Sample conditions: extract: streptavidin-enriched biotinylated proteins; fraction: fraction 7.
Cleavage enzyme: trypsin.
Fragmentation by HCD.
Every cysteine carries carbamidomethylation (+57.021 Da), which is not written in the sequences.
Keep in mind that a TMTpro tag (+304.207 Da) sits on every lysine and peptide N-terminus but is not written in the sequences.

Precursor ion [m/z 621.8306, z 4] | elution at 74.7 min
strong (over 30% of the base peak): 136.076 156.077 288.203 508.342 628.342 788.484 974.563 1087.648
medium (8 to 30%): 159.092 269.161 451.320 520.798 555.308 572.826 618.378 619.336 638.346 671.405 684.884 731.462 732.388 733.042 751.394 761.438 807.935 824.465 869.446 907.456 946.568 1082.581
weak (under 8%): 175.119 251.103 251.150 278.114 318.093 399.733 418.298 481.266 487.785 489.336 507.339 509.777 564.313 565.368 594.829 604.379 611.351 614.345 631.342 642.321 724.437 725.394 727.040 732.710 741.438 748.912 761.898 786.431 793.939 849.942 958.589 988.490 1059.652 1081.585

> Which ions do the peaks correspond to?
136.076 = Y immonium, 159.092 = W immonium, 318.093 = SDD internal, 399.733 = b4++, 451.320 = y1+, 508.342 = y2+, 520.798 = b6++, 555.308 = b7-H2O++, 564.313 = b7++, 604.379 = b2+, 619.336 = b8-H2O++, 628.342 = b8++, 671.405 = y3+, 684.884 = b9++, 741.438 = b3+, 748.912 = b10++, 786.431 = y4+, 849.942 = b12++, 907.456 = b13++, 988.490 = y6+

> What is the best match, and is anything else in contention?
WLHGLESQIQSDDYGK (confidence 99%)

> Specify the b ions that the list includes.
b2, b3, b4, b6, b7, b8, b9, b10, b12 and b13.

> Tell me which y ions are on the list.
y1, y2, y3, y4 and y6.

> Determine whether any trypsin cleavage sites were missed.
No site was missed.

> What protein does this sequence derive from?
Spectrin beta chain, non-erythrocytic 1 (Sptbn1, Q62261), residues 1395 to 1410.